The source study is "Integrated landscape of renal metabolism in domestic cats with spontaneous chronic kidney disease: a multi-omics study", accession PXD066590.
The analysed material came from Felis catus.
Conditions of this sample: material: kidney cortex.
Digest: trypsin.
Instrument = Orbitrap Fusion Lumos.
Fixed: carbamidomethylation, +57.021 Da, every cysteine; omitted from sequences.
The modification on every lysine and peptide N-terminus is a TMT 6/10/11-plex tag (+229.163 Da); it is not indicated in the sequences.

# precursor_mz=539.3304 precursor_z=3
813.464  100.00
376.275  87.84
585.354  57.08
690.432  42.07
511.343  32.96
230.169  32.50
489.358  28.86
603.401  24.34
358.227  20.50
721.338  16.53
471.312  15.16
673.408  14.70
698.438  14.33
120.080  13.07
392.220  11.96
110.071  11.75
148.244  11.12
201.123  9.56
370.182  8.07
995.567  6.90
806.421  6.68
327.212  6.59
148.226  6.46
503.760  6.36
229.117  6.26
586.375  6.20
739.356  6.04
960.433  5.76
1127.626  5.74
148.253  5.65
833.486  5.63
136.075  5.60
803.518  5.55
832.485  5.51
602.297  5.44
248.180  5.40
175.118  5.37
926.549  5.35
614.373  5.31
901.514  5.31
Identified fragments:
813.464,b5
376.275,y1
585.354,b3
690.432,y4
230.169,tag ion
489.358,y2
603.401,y3
358.227,b1
471.312,b2
673.408,y4-NH3
698.438,b4
201.123,IS internal
995.567,b7-H2O
229.117,ID internal
586.375,y3-NH3
1127.626,b8
803.518,y5
926.549,b6
901.514,y6-NH3
Shortlist:
1. QLNIDISNIK 99%
Mods: only the fixed ones
Molecular formula: C66[13C]8H128N16[15N]2O21
Calculated mass: 1614.9711 Da
Error: -1.0 ppm
Share of listed intensity explained: 72%
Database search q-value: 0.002
Observed mass: 1614.969 Da
Termini: one end was not made by the enzyme